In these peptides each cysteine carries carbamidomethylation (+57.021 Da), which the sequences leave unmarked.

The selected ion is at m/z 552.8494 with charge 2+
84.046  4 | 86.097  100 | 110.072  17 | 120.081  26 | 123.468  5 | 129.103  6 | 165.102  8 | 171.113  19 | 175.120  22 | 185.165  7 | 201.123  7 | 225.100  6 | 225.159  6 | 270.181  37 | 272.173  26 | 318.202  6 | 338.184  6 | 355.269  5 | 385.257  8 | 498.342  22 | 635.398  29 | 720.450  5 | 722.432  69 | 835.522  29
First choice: LGVISHLLPR
Confidence in the match: high
Molecular formula: C51H89N15O12; Matched intensity: 86%; Cleavages seen: 8 of 9; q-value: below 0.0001; Measured neutral mass: 1103.684 Da; Order not shown by the fragments: L1-G2
Fragment matches: 86.097 immonium L/I, 110.072 immonium H, 171.113 b(2)+, 175.120 y(1)+, 201.123 internal IS, 225.100 internal SH, 270.181 b(3)+, 272.173 y(2)+, 318.202 y(5)++, 338.184 internal ISH, 385.257 y(3)+, 498.342 y(4)+, 635.398 y(5)+, 720.450 b(7)+, 722.432 y(6)+, 835.522 y(7)+

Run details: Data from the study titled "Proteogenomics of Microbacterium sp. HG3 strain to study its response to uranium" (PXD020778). The sample comes from Microbacterium sp. Recorded for this sample: strain: HG3. The digestion used trypsin. Data were collected on Q Exactive HF.